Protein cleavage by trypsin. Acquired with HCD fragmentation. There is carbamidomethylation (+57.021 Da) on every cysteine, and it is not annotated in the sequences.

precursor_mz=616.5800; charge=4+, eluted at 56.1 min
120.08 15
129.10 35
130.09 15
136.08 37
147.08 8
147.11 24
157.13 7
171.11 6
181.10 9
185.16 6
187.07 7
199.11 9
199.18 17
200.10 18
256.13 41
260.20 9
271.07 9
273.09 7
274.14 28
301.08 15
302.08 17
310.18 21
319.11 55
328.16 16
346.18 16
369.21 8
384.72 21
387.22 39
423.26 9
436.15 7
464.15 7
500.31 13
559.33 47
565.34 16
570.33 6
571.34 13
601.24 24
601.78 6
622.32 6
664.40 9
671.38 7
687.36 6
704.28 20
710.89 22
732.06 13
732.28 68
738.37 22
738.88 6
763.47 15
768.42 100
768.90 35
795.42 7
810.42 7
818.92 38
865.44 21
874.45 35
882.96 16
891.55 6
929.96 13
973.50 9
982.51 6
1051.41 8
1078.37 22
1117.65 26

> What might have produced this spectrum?
SSVLIAQQTDTSDPEKVVSAFLK
Posterior probability: 99%

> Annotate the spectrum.
y1 147.11
y2 260.20
y5 565.34
y6 664.40
y7 763.47
y8 891.55
y10 1117.65
y10++ 559.33
y13++ 710.89
y15++ 818.92
y16++ 882.96
y18++ 982.51
b3 274.14
b4 387.22
b5 500.31
b6 571.34
y1-H2O 129.10
y1-NH3 130.09
y16-NH3++ 874.45
y18-H2O++ 973.50
b3-H2O 256.13
b4-H2O 369.21
a2 147.08
internal-AQQ 328.16
Imm-F 120.08

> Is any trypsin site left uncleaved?
Missed after K16; count 1.

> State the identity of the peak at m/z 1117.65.
The signal at m/z 1117.65 corresponds to y10, namely the last 10 residues (PEKVVSAFLK), charge 1+.

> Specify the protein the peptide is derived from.
Ran GTPase-activating protein 1 (RANGAP1, P46060), residues 453 to 475.